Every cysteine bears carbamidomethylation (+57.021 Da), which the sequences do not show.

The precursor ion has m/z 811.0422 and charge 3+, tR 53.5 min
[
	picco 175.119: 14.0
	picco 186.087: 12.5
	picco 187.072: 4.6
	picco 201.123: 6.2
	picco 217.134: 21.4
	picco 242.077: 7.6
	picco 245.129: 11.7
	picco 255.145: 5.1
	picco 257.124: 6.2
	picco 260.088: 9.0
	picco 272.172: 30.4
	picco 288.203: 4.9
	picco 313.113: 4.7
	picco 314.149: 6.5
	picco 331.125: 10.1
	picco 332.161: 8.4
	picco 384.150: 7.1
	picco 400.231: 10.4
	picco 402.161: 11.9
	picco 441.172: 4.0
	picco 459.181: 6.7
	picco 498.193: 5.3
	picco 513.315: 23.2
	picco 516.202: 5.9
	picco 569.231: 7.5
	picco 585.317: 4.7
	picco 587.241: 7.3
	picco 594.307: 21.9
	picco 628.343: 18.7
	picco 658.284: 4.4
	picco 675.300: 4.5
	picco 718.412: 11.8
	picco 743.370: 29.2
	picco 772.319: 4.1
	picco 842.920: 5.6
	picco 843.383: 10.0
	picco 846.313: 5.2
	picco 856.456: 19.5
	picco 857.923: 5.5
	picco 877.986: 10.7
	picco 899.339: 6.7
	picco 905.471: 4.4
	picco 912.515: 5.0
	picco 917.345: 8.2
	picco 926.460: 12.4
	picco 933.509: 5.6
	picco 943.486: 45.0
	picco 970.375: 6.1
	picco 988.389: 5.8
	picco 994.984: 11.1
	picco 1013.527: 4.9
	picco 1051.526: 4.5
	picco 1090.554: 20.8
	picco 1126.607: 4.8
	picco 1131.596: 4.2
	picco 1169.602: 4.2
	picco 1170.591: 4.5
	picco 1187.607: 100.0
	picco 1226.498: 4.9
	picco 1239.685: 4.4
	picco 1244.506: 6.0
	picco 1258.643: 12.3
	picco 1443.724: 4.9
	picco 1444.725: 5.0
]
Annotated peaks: 175.119 is y1, 272.172 is y2, 400.231 is y3, 513.315 is y4, 628.343 is y5, 743.370 is y6, 856.456 is y7, 943.486 is y8, 1090.554 is y9, 1187.607 is y10, 594.307 is y10^2, 1258.643 is y11, 1443.724 is y13, 260.088 is b3, 331.125 is b4, 402.161 is b5, 459.181 is b6, 516.202 is b7, 988.389 is b13, 1244.506 is b16, 255.145 is y2-17, 926.460 is y8-17, 1169.602 is y10-18, 242.077 is b3-18, 313.113 is b4-18, 384.150 is b5-18, 441.172 is b6-18, 498.193 is b7-18, 1226.498 is b16-18, 186.087 is internal-GQ, 187.072 is internal-DA, 201.123 is internal-SL, 217.134 is internal-PF-28, 245.129 is internal-PF, 257.124 is internal-AGQ, 314.149 is internal-PFS-18, 332.161 is internal-PFS, 675.300 is internal-PFSLDD, 1444.725 is y13 13C
Best candidate: GSDAAGGSGADAAGQAPFSLDDLQPR
Chance of being right: 99%
Modified residues: none; Molecular formula: C100H155N31O40; Matched intensity: 78%; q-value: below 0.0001; Protein: Lysine--tRNA ligase (lysS, Q0RPT6); Neutral mass: 2430.105 Da

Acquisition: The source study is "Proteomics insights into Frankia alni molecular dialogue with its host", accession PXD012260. The sample comes from Frankia alni ACN14a. Experimental condition: strain: ACN14a. Protease: trypsin. Mass spectrometer: Q Exactive.